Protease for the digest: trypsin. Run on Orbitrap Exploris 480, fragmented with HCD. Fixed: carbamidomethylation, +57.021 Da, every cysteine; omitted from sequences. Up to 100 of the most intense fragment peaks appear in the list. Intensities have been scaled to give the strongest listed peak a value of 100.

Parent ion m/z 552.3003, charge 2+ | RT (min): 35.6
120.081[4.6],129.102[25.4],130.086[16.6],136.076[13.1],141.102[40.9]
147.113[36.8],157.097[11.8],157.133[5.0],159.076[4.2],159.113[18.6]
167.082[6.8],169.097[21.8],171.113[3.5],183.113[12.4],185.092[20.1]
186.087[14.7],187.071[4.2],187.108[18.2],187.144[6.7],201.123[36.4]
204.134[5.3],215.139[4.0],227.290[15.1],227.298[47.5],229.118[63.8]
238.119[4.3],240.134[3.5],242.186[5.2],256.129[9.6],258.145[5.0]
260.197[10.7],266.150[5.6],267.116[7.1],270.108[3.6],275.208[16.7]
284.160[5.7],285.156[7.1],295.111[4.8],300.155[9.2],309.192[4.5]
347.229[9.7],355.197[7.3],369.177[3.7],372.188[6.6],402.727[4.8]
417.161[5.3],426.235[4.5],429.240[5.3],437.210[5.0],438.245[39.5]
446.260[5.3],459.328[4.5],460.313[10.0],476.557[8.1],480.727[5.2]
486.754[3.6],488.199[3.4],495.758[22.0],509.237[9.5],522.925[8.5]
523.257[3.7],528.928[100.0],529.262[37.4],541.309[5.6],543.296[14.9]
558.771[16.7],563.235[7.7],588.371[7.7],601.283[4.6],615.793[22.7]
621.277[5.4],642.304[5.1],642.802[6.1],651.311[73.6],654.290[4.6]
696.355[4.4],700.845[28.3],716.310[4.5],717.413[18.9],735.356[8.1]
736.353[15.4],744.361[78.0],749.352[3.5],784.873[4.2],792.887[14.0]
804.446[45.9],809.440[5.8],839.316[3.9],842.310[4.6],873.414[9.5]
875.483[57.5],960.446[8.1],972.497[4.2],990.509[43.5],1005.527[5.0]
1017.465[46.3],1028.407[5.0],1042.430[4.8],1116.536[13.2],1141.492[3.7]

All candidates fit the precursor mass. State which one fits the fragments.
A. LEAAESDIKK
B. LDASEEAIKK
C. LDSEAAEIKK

Choice B, LDASEEAIKK. How many b and y ions does each candidate match? 6 for A, 14 for B and 9 for C.

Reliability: confident
Peak annotations: 147.113 y1, 275.208 y2, 459.328 y4, 588.371 y5, 717.413 y6, 804.446 y7, 402.727 y7^2, 875.483 y8, 438.245 y8^2, 990.509 y9, 495.758 y9^2, 229.118 b2, 300.155 b3, 716.310 b7, 129.102 y1-H2O, 130.086 y1-NH3, 429.240 y8-H2O^2, 972.497 y9-H2O, 486.754 y9-H2O^2, 369.177 b4-H2O, 201.123 a2, 543.296 precursor-H2O^2, 417.161 int ASEE